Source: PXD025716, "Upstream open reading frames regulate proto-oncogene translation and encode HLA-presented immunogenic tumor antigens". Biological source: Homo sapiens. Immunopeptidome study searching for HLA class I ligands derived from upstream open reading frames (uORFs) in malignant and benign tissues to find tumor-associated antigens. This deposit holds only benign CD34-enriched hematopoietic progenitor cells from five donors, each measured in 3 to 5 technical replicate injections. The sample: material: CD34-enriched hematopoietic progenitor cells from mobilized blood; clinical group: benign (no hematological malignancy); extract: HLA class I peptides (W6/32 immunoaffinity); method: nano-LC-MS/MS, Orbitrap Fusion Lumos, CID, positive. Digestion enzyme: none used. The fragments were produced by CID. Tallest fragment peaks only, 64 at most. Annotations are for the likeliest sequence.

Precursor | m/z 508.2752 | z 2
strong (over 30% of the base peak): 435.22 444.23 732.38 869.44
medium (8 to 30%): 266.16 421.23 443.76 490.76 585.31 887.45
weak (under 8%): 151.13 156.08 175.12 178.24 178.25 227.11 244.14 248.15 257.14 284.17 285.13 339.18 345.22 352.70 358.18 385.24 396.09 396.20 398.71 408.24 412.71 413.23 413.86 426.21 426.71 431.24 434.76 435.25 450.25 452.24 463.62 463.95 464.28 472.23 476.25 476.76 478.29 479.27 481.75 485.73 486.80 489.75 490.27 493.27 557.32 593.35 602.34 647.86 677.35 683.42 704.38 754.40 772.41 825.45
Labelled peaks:
  227.11 b2-NH3
  244.14 b2
  257.14 internal FH-CO
  266.16 y2-H2O
  284.17 y2
  285.13 internal FH
  358.18 b4
  413.23 y3-H2O
  426.21 b8-H2O^2+
  426.71 b8-NH3^2+
  431.24 y3
  435.22 b8^2+
  444.23 a5
  472.23 b5
  557.32 a6
  585.31 b6
  704.38 a7
  732.38 b7
  772.41 y7
  869.44 b8
Best candidate: SRGGNIFHK (confident)
Elemental formula: C44H70N16O12 | Mass error: -0.1 ppm | Bonds covered: 6 of 8 | Protein match: Intercellular adhesion molecule 2 (ICAM2, P13598) | Species: Homo sapiens | Measured neutral mass: 1014.536 Da | Order not fixed by the main ion series: S1-R2